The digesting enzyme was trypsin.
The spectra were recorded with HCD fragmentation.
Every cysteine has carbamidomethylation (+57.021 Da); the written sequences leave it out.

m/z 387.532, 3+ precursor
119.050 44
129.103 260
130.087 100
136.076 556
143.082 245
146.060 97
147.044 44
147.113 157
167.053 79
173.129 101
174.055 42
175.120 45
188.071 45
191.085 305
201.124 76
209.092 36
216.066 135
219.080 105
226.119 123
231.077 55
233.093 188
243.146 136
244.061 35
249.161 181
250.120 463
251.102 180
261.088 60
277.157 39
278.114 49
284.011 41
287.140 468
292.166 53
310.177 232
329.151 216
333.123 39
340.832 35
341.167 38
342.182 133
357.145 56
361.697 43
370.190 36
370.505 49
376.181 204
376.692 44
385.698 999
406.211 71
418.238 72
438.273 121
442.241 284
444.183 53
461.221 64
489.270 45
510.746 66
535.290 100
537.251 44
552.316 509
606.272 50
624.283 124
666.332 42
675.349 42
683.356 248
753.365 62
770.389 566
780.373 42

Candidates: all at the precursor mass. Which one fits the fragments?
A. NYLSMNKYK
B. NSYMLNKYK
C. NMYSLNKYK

NYLSMNKYK, labeled A.

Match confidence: 0.99
Explained peaks: y1-H2O at 129.103, y1-NH3 at 130.087, immonium Y at 136.076, y1 at 147.113, int. LS-CO at 173.129, int. SM-CO at 191.085, int. LS at 201.124, int. SM at 219.080, int. NK at 243.146, int. YL-CO at 249.161, a2 at 250.120, b2-NH3 at 261.088, int. YL at 277.157, b2 at 278.114, y2-H2O at 292.166, y2 at 310.177, int. SMN at 333.123, y5^2+ at 342.182, y6-H2O^2+ at 376.692, y6^2+ at 385.698, int. NKY at 406.211, y3 at 438.273, y7^2+ at 442.241, int. SMNK at 461.221, y4-NH3 at 535.290, int. MNKY at 537.251, y4 at 552.316, y5-NH3 at 666.332, y5 at 683.356, y6-NH3 at 753.365, y6 at 770.389